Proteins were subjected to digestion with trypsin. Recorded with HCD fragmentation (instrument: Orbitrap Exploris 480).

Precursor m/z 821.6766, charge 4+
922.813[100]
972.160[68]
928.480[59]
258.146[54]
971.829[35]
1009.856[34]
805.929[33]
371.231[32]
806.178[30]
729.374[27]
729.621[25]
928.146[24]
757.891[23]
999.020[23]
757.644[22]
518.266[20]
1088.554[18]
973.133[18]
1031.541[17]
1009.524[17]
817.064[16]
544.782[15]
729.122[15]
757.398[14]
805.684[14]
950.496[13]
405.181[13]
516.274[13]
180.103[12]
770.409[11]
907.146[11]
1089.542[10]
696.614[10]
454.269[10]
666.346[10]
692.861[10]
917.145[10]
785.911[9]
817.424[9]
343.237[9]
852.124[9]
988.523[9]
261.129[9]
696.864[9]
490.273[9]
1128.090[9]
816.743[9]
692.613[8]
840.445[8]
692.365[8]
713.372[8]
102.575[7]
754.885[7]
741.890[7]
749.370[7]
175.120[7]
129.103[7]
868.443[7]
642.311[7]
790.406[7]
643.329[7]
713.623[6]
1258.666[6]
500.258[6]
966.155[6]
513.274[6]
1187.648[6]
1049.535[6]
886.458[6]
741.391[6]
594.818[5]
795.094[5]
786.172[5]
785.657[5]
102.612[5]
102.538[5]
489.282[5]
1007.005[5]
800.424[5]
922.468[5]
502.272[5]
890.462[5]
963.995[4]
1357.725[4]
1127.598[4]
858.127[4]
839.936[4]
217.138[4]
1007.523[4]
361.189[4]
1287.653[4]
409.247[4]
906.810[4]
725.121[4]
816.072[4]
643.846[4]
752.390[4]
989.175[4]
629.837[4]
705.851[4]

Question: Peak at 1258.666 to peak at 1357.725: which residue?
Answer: Here the gap is 99.059, a match for valine (V) with its residue mass of 99.068.

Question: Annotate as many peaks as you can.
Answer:
175.12 y1 +R
361.19 y3 +GE
489.28 y4 +K
749.37 y6 +ME
1031.54 y9 +PGK
516.27 y9(2+)
1088.55 y10 +G
544.78 y10(2+)
1187.65 y11 +V
1258.67 y12 +A
629.84 y12(2+)
1357.73 y13 +V
886.46 y17(2+)
950.50 y18(2+) +Q
999.02 y19(2+) +P
666.35 y19(3+)
1127.60 y21(2+) +EK
852.12 y24(3+) +TAK
890.46 y25(3+) +D
922.81 y26(3+) +P
971.83 y27(3+) +M[Oxidation]
1009.52 y28(3+) +I
757.40 y28(4+)
258.15 b3 +SGI
371.23 b4 +I
518.27 b5 +M[Oxidation]
1287.65 b12
692.86 b13(2+) +P
964.00 b18(2+)
454.27 b5-CH4SO
500.26 b5-H2O
343.24 a4
490.27 a5
817.42 prec-NH3(4+)
642.31 PDTAKE internal
757.64 y28(4+) M+1
757.89 y28(4+) M+2
972.16 y27(3+) M+1
1009.86 y28(3+) M+1
1128.09 y21(2+) M+1

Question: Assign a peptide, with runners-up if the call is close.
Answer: SGIIM[Oxidation]PDTAKEKPQEGEVVAVGPGKMEKGER
Estimated confidence: 0.99
Could also be: -